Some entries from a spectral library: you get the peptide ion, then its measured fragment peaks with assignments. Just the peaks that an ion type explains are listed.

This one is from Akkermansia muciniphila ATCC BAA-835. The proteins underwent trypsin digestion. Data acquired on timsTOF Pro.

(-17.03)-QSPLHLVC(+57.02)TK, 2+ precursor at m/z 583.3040
296.126 7 b3
408.190 6 y3
507.256 4 y4
518.269 4 a5
546.260 5 b5
620.341 7 y5
631.353 4 a6
659.354 7 b6
757.399 6 y6
918.455 1 b8
1165.600 100 precursor
Probability correct: 99%

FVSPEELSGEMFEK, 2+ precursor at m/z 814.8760
219.151 4 a2
247.145 8 b2
334.176 10 b3
423.226 2 y3
556.261 4 internal PEELS
560.270 9 b5
639.282 1 y11-18(2+)
648.290 34 y11(2+)
671.302 2 b6-18
682.807 3 y12-18(2+)
689.305 3 b6
740.326 8 y6
802.394 6 b7
805.876 5 precursor-18(2+)
806.366 8 precursor-17(2+)
827.360 11 y7
889.416 3 b8
940.438 7 y8
1069.477 1 y9
1295.574 69 y11
1382.613 72 y12
1628.748 100 precursor
Probability correct: 99%

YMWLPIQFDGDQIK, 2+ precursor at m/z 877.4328
295.113 30 b2
388.257 5 y3
431.210 12 internal MWL
481.188 100 b3
528.262 9 internal MWLP
594.269 39 b4
675.320 4 y6
721.873 8 y12-17(2+)
730.386 6 y12(2+)
804.411 4 b6
822.394 9 y7
932.465 3 b7
933.422 1 y8-17
950.472 11 y8
1063.537 5 y9
1142.574 1 y10-18
1160.584 4 y10
1273.683 5 y11
1459.731 3 y12
Probability correct: 99%

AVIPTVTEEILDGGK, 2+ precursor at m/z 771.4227
284.195 4 b3
376.182 1 y4
399.222 1 internal PTVT
489.265 2 y5
563.353 2 b6-18
581.363 1 b6
602.348 2 y6
620.823 2 y12-18(2+)
657.303 2 internal PTVTEE
731.389 2 y7
860.431 2 y8
961.482 7 y9
1060.551 2 y10
1161.596 2 y11
1258.649 100 y12
1371.732 22 y13
1541.836 3 precursor
Probability correct: 99%

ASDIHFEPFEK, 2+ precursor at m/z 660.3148
274.103 2 b3
276.157 2 y2
414.176 2 internal HFE
496.248 3 a5
502.263 1 y4-18
520.274 8 y4
524.244 5 b5
581.276 1 y9(2+)
624.797 2 y10(2+)
631.307 2 y5-18
643.317 2 a6
649.318 3 y5
671.311 3 b6
796.384 7 y6
800.356 6 b7
897.407 1 b8
933.443 10 y7
1044.481 1 b9
1046.530 5 y8
1161.548 2 y9
1173.519 1 b10
1319.623 100 precursor
Probability correct: 99%